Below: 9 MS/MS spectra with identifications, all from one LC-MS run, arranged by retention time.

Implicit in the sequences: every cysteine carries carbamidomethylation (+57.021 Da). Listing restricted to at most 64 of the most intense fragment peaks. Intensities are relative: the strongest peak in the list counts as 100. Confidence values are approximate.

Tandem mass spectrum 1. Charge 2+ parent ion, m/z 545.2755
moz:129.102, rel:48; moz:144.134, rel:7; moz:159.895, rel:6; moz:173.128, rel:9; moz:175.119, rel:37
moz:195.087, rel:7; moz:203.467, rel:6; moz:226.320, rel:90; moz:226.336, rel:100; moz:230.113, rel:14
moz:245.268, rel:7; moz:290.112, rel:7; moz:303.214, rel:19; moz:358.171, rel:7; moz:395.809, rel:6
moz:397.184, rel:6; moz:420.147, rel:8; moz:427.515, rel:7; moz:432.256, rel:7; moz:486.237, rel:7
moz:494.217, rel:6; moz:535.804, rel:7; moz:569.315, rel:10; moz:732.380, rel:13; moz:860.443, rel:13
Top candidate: TQQYHKER
Confidence in the match: very strong, 98%
Competing matches: none
Calculated mass: 1088.5363 Da; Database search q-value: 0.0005; Residues whose order the peaks leave open: T1-Q2, K6-E7
Fragment matches: y1 = 175.119 | b2 = 230.113 | y5 = 732.380 | y6 = 860.443 | y4 = 569.315 | b3 = 358.171 | y3 = 432.256 | y7-NH3++ = 486.237

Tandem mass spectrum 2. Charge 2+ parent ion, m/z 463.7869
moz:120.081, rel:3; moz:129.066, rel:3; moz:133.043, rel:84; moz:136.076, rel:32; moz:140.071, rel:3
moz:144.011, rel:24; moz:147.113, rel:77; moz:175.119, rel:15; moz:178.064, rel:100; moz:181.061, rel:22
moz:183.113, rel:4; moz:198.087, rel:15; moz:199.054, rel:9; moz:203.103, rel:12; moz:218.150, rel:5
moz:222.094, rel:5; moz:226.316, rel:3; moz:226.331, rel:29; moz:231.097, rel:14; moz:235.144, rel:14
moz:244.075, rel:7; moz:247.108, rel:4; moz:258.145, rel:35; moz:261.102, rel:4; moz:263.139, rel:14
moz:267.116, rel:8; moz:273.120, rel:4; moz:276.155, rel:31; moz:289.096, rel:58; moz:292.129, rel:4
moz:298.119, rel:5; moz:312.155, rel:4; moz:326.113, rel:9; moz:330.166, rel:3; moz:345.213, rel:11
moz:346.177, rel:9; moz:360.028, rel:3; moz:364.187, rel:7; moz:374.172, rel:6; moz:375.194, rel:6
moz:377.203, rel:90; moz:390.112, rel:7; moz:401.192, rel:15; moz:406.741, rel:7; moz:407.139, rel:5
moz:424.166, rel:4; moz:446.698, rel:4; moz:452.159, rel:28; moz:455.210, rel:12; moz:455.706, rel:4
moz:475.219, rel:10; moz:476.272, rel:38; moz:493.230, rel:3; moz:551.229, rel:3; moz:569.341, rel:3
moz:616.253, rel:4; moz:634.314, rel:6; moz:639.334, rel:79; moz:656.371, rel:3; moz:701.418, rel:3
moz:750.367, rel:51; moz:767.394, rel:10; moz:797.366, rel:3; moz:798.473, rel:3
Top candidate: KPTAALPTK
Confidence in the match: strong, 90%
Competing matches: none
Calculated mass: 925.5597 Da; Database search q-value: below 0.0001; Residues whose order the peaks leave open: T3-A5, P7-T8
Fragment matches: y1 = 147.113 | b5++ = 235.144 | y3 = 345.213 | y8 = 798.473 | y7 = 701.418
Another precursor seems to contribute: CQYVTEK/2 at m/z 464.22, with y2 = 276.155 | b2 = 289.096 | y3 = 377.203 | b3 = 452.159 | y4 = 476.272 | b4 = 551.229 | y5 = 639.334 | y6 = 767.394

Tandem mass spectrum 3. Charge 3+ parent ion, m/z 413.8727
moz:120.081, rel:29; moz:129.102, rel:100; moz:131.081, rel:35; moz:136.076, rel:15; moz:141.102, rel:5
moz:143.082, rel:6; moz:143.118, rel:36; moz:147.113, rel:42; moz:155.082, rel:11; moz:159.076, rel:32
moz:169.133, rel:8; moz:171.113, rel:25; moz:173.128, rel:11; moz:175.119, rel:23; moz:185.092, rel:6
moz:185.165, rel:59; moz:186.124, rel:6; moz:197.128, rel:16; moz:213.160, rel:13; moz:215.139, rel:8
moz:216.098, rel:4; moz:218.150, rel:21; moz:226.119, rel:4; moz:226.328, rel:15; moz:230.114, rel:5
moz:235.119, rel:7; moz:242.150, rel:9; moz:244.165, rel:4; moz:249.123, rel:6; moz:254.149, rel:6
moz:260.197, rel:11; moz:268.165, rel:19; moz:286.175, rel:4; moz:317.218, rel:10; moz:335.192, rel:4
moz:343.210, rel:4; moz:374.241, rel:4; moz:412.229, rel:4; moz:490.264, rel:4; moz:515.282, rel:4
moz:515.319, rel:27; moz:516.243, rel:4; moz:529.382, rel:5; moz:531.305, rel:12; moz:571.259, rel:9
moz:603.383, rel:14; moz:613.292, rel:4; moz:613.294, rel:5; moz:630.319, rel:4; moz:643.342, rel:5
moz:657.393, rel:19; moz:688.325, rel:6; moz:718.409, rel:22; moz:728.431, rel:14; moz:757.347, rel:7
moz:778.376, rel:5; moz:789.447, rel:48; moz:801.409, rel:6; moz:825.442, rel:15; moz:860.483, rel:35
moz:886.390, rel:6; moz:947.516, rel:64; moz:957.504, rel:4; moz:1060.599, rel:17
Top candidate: GKFEDMAKADK
Confidence in the match: strong, 90%
Competing matches: none
Calculated mass: 1238.5965 Da; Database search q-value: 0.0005; Residues whose order the peaks leave open: G1-K2, F3-E4, D5-D10
Fragment matches: y1-H2O = 129.102 | y1 = 147.113 | immonium F = 120.081 | b2 = 186.124 | y7 = 778.376 | y5-NH3 = 515.282
Another precursor seems to contribute: VAAAPGTLK/2 at m/z 414.25, with b2 = 171.113 | b3 = 242.150 | y2 = 260.197 | y5 = 515.319 | y7 = 657.393 | y8 = 728.431

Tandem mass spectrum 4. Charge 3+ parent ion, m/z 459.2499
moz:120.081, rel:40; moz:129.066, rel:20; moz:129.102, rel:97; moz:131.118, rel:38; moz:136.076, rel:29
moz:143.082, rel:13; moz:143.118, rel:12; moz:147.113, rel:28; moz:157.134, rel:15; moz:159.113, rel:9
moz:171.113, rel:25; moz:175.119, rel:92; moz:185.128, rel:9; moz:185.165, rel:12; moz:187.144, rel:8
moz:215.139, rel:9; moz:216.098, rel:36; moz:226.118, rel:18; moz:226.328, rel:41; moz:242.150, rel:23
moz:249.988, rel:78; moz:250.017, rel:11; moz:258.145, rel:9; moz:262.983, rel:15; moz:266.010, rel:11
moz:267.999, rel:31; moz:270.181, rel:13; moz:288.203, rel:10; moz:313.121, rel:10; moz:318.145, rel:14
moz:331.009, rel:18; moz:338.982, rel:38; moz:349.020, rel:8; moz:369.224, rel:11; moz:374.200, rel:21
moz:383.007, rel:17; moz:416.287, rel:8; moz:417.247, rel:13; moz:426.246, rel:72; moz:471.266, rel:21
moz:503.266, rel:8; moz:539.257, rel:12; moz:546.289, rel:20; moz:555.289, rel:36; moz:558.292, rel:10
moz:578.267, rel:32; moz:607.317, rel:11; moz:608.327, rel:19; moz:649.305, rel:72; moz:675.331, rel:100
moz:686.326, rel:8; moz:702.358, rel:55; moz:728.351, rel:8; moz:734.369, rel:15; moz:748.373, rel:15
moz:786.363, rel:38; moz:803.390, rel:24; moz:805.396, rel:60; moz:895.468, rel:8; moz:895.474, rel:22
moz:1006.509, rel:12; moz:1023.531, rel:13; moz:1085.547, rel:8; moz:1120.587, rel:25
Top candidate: AALPQSTVHGAPAR
Confidence in the match: strong, 90%
Competing matches: none
Calculated mass: 1374.7368 Da; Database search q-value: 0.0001; Residues whose order the peaks leave open: S6-V8, G10-A13
Fragment matches: y1 = 175.119 | y11 = 1120.587 | y9 = 895.474 | y11+++ = 374.200 | y5 = 471.266 | y6 = 608.327 | y10 = 1023.531 | b2 = 143.082 | y10-NH3 = 1006.509 | y10-H2O++ = 503.266

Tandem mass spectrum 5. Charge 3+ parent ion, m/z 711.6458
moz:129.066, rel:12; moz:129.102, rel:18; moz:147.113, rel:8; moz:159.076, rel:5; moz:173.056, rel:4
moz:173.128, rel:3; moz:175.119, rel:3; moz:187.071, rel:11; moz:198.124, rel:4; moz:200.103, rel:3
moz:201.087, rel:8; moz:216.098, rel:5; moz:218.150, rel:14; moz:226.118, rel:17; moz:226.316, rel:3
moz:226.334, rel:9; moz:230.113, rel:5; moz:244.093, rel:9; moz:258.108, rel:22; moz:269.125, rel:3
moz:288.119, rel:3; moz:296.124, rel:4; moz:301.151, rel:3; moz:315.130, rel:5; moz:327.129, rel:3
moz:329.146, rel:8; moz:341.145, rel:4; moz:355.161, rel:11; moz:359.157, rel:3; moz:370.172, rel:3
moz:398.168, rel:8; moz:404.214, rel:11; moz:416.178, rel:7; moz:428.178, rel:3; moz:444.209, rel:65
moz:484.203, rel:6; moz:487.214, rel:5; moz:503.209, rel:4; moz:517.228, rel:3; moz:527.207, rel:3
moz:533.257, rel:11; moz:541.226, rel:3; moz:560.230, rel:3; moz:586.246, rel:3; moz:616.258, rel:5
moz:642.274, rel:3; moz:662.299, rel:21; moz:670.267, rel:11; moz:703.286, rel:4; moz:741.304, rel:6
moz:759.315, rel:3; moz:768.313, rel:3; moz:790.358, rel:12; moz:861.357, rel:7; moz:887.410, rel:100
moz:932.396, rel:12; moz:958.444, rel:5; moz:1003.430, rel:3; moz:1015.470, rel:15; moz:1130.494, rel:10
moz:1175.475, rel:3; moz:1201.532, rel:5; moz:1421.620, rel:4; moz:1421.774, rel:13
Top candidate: AGEASAESTGAADGAPQEEGEAK
Confidence in the match: very strong, 99%
Competing matches: none
Calculated mass: 2131.9142 Da; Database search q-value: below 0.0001; Residues whose order the peaks leave open: A1-G2, T9-G10, G20-E21
Fragment matches: y8 = 887.410 | y8++ = 444.209 | b3 = 258.108 | y6 = 662.299 | y1-H2O = 129.102 | internal PQ = 226.118 | y10 = 1015.470 | y2 = 218.150 | b2 = 129.066 | y7 = 790.358 | b11 = 932.396 | y5 = 533.257 | internal GE = 187.071 | internal PQEEGE = 670.267 | y4 = 404.214 | internal PQE = 355.161 | y11 = 1130.494 | internal ADG = 244.093 | b4 = 329.146 | y1 = 147.113 | internal EA = 201.087 | b5-H2O = 398.168 | b10 = 861.357 | b5 = 416.178 | internal PQEE = 484.203 | internal GAAD = 315.130 | b7 = 616.258 | internal AS = 159.076 | a3 = 230.113 | b6 = 487.214 | y12 = 1201.532 | y9 = 958.444 | internal DG = 173.056 | b8 = 703.286 | internal PQ-CO = 198.124 | internal DGAP = 341.145 | b14 = 1175.475 | internal PQEEG = 541.226 | a4 = 301.151 | internal EASA = 359.157 | b12 = 1003.430 | internal GAA = 200.103 | internal EAS = 288.119

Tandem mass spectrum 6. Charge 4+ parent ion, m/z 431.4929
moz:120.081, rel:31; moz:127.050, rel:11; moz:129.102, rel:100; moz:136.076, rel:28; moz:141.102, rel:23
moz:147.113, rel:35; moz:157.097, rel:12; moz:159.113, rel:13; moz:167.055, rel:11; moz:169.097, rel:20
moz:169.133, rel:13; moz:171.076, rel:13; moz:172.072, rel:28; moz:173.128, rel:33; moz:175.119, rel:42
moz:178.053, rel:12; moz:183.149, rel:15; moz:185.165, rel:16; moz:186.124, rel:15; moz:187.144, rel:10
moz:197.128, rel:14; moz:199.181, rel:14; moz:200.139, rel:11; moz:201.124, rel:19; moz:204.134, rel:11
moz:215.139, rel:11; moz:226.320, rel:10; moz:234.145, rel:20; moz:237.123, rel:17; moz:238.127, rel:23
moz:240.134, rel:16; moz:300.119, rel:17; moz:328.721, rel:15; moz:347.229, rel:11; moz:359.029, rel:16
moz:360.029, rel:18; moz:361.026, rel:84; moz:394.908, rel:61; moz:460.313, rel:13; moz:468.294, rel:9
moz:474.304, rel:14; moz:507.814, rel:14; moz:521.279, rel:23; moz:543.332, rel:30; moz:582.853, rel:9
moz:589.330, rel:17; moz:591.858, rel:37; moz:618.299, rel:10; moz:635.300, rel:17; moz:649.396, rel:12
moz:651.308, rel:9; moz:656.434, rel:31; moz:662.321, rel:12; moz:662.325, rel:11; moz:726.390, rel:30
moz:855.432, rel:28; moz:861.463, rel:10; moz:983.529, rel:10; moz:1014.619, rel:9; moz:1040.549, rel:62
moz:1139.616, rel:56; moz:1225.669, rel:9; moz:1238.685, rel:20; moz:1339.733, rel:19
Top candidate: VGNLTVVGKEHDSVLR
Confidence in the match: very strong, 99%
Competing matches: none
Calculated mass: 1721.9424 Da; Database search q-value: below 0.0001; Residues whose order the peaks leave open: V1-G2, N3-L4, S13-L15
Fragment matches: a2 = 129.102 | y9 = 1040.549 | y10 = 1139.616 | y1 = 175.119 | y6 = 726.390 | y7 = 855.432 | y11 = 1238.685 | y12 = 1339.733 | y5 = 589.330 | y4 = 474.304 | b2 = 157.097 | y8 = 983.529

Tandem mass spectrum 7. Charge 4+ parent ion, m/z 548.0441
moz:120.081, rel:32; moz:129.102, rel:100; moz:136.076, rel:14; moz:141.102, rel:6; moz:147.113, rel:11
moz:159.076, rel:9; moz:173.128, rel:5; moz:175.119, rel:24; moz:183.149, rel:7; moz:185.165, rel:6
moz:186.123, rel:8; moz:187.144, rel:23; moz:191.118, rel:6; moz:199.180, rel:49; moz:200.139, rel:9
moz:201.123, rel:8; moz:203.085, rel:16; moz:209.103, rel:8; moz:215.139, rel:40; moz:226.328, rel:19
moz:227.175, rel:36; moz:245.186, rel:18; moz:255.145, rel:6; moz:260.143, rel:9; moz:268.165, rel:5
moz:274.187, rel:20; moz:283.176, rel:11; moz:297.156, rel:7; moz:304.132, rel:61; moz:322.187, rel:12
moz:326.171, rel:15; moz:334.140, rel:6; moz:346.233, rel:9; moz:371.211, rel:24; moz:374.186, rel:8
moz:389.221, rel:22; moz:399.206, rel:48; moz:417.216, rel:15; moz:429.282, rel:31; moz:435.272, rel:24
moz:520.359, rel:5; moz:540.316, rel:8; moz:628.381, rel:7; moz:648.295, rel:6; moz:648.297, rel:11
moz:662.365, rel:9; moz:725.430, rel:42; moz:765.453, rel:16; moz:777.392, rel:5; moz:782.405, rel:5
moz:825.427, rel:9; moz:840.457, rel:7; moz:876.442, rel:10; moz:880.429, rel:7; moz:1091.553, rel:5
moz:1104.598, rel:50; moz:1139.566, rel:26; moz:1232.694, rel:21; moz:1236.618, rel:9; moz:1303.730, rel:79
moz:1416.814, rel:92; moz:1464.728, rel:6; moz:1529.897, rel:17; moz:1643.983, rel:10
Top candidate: MKNPFAHLAEPLDPAQPGKK
Confidence in the match: strong, 90%
Competing matches: none
Calculated mass: 2188.1463 Da; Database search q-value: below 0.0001; Residues whose order the peaks leave open: M1-K2, P4-E10, A15-Q16, P17-K19
Fragment matches: y1-H2O = 129.102 | y7 = 725.430 | immonium F = 120.081 | y4 = 429.282 | b10 = 1139.566 | y1 = 147.113 | b2 = 260.143 | b11 = 1236.618 | b3 = 374.186 | y5-NH3 = 540.316 | y6 = 628.381 | y8 = 840.457 | b13 = 1464.728
Another precursor seems to contribute: ILIAKPIMFRGEVR/3 at m/z 548.33, with y1 = 175.119 | b2 = 227.175 | y2 = 274.187 | y9 = 1104.598 | y10 = 1232.694 | y11 = 1303.730 | y12 = 1416.814 | y13 = 1529.897

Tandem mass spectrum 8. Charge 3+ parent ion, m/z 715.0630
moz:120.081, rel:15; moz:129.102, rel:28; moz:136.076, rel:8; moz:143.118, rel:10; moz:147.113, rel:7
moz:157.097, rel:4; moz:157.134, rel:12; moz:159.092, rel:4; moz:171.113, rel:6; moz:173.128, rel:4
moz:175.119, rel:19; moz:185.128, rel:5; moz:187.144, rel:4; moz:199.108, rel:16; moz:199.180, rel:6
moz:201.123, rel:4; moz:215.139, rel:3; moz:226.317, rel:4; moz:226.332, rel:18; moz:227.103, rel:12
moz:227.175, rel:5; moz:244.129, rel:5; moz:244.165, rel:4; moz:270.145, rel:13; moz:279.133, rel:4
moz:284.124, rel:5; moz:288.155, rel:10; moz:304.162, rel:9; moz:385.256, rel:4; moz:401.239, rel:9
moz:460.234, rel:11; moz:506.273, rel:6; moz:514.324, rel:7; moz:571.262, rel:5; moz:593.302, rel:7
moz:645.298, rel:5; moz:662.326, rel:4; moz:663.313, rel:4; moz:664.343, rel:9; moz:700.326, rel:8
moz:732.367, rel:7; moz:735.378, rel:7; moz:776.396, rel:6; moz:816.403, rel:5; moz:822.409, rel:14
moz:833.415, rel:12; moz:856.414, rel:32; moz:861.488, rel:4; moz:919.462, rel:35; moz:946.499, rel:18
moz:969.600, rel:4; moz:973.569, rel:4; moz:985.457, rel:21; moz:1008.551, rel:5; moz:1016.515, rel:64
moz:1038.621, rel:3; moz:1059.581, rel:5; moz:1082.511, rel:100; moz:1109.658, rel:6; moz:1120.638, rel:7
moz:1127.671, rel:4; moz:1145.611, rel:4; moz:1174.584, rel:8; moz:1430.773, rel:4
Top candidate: SSILLIDKVSAPPSAASPFSR
Confidence in the match: very strong, 99%
Competing matches: none
Calculated mass: 2142.1685 Da; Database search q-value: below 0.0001; Residues whose order the peaks leave open: S1-I3, I6-V9, S10-A11, P18-S20
Fragment matches: y10 = 1016.515 | y9 = 919.462 | y1 = 175.119 | immonium F = 120.081 | y8 = 822.409 | b3-H2O = 270.145 | y9++ = 460.234 | b3 = 288.155 | y6 = 664.343 | b4 = 401.239 | y12 = 1174.584 | b5 = 514.324 | y7 = 735.378 | y5 = 593.302 | b11-H2O = 1109.658 | y4 = 506.273 | b9 = 969.600 | b11 = 1127.671 | b10-H2O = 1038.621

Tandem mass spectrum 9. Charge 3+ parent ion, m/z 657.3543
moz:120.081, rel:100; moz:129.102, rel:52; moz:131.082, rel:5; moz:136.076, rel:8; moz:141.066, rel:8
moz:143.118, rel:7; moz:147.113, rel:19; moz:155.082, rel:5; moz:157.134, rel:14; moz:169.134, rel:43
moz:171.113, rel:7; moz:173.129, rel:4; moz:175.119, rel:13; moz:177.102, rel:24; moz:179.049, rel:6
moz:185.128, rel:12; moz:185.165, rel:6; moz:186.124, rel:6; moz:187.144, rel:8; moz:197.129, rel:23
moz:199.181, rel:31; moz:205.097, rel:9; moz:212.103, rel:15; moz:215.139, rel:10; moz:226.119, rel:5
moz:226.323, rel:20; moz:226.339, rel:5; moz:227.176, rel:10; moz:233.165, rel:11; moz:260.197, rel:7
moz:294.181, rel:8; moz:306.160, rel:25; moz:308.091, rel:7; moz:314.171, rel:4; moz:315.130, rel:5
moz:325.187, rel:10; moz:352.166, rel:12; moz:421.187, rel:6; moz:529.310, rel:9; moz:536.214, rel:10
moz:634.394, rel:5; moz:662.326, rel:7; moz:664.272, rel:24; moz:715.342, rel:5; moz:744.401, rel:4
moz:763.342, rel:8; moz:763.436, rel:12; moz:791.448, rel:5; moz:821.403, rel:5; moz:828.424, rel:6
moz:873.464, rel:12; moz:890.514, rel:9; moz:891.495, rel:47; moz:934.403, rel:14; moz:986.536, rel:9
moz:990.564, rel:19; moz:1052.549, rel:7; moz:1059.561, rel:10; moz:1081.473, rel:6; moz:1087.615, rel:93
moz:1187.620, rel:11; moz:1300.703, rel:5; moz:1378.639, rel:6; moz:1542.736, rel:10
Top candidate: LAEWVAIQSVSAWPEKR
Confidence in the match: strong, 90%
Competing matches: none
Calculated mass: 1969.0421 Da; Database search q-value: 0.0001; Residues whose order the peaks leave open: L1-A2, W4-A6, S9-V10, S11-W13, P14-K16
Fragment matches: a2 = 157.134 | y1 = 175.119 | b2 = 185.128 | y7 = 873.464 | y10 = 1187.620 | y9 = 1059.561 | y4 = 529.310 | y11 = 1300.703 | b3 = 314.171
Another precursor seems to contribute: GFFIKPTVFGNVQDDMR/3 at m/z 657.66, with b2 = 205.097 | y2 = 306.160 | b3 = 352.166 | y3 = 421.187 | y4 = 536.214 | y5 = 664.272 | y6 = 763.342 | b7 = 791.448 | b8 = 890.514 | y8 = 934.403 | y9 = 1081.473 | y12 = 1378.639

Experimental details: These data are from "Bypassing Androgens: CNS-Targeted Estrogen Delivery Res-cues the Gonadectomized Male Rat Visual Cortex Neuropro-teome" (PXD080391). The analysed material came from Rattus norvegicus. Visual cortex homogenized in 8 M urea, reduced, alkylated, trypsin digested, C18 cleanup; nanoLC on PepMap Neo C18 with Orbitrap Exploris 480, positive mode, DDA (90 min gradient) and DIA (60 min, variable 8 m/z windows). enzyme=trypsin. Instrument = Orbitrap Exploris 480.